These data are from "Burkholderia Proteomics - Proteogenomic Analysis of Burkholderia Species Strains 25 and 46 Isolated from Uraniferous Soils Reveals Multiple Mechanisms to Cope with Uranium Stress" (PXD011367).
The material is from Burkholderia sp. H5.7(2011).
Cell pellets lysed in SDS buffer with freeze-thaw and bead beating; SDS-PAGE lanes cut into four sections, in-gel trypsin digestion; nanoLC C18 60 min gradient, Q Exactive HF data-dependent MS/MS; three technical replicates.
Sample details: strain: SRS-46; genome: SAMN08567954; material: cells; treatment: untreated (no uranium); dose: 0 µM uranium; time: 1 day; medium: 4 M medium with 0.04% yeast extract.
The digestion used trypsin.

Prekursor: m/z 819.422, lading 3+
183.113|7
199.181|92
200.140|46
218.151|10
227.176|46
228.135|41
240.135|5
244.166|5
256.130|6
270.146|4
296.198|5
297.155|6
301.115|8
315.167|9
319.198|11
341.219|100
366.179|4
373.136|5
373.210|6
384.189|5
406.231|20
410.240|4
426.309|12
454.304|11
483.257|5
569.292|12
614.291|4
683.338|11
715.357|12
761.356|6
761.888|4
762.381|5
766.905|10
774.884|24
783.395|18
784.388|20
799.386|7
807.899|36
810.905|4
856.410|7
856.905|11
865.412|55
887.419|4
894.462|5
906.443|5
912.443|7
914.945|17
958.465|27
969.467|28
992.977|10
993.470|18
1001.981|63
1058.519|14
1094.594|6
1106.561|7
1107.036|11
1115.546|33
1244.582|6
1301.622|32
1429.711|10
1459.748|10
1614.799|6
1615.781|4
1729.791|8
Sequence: IINISSVN(+0.98)GQKGQFGQTNYSTAK - confident
Formula: C106H170N30O37
Theoretical neutral mass: 2455.2343 Da
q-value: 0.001
Precursor neutral mass: 2455.244 Da
Stretches of unproven order: G9-Q10, Q13-F14, A22-K23
Ions assigned:
| m/z | ion |
|---|---|
| 218.151 | y2 |
| 319.198 | y3 |
| 406.231 | y4 |
| 569.292 | y5 |
| 683.338 | y6 |
| 784.388 | y7 |
| 912.443 | y8 |
| 969.467 | y9 |
| 1244.582 | y11 |
| 1301.622 | y12 |
| 1429.711 | y13 |
| 715.357 | y13++ |
| 1614.799 | y15 |
| 807.899 | y15++ |
| 865.412 | y16++ |
| 914.945 | y17++ |
| 958.465 | y18++ |
| 1001.981 | y19++ |
| 1058.519 | y20++ |
| 1115.546 | y21++ |
| 227.176 | b2 |
| 341.219 | b3 |
| 454.304 | b4 |
| 200.140 | y2-H2O |
| 614.291 | y11-NH3++ |
| 799.386 | y15-NH3++ |
| 856.410 | y16-H2O++ |
| 856.905 | y16-NH3++ |
| 906.443 | y17-NH3++ |
| 992.977 | y19-H2O++ |
| 993.470 | y19-NH3++ |
| 1107.036 | y21-NH3++ |
| 199.181 | a2 |
| 426.309 | a4 |
| 228.135 | internal-IN |
| 297.155 | internal-NIS-H2O |
| 301.115 | internal-N(+0.98)GQ |
| 315.167 | internal-NIS |